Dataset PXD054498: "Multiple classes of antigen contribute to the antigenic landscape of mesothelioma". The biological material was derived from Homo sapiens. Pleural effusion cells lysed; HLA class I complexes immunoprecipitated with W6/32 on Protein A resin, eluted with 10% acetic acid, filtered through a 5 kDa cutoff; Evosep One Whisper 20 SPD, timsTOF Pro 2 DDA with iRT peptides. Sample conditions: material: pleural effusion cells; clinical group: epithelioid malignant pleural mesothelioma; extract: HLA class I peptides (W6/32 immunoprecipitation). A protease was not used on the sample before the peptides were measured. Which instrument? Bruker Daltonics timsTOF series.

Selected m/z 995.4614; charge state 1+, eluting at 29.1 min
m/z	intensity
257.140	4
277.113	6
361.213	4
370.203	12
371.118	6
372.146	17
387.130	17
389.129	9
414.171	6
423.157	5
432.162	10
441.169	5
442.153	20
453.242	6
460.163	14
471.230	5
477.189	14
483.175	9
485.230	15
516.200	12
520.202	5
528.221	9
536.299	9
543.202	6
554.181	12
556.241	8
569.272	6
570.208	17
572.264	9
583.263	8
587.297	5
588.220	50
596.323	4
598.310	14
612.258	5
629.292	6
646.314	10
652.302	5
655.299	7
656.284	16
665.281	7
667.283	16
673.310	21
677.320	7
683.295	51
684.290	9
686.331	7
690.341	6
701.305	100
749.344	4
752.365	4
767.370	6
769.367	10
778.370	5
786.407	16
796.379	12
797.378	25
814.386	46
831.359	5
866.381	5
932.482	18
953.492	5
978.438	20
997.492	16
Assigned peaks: y4 = 536.299; b4 = 389.129; b5 = 460.163; b6 = 588.220; b7 = 701.305; b8 = 814.386; b4-H2O = 371.118; b5-H2O = 442.153; b6-H2O = 570.208; b7-H2O = 683.295; b8-H2O = 796.379; a5 = 432.162; a7 = 673.310; parent-NH3 = 978.438; int. GAQL = 370.203; int. DGAQ = 372.146; b7-H2O M+1 = 684.290
Peptide candidates:
1. SEDGAQLLY | fairly confident
2. EGSDAQLIY | doubtful
PTMs: none
Precursor error: -6.6 ppm
Protein: Histone-lysine N-methyltransferase 2C (KMT2C, Q8NEZ4)
Location: 1387-1395
Taxon: Homo sapiens
Order taken from the database: S1-G4